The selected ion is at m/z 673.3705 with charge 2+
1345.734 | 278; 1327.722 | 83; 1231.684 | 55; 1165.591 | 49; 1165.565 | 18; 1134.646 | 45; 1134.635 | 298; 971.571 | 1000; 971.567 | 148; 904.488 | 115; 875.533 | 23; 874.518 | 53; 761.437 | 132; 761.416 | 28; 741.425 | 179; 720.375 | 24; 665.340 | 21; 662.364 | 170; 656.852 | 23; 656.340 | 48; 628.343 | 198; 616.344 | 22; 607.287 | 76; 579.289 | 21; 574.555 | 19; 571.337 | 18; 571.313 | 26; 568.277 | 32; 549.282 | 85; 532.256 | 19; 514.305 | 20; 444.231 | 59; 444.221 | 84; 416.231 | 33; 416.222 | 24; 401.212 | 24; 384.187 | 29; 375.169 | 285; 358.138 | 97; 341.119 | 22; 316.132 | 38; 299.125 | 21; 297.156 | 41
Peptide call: NPYPLVLTC(+57.02)LR, 0.99
Modified residues: carbamidomethylation on C9; Molecular formula: C61H100N16O16S; Monoisotopic mass: 1344.7224 Da; Explained intensity: 62%; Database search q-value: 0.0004; Measured neutral mass: 1344.726 Da
Fragment assignments:
549.282  y4
662.364  y5
761.437  y6
874.518  y7
971.571  y8
1134.635  y9
1231.684  y10
616.344  y10++
375.169  b3
532.256  y4-NH3
358.138  b3-NH3
568.277  b5-NH3
1345.734  p

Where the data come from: Digestion of the proteins employed trypsin. These spectra were measured on timsTOF HT.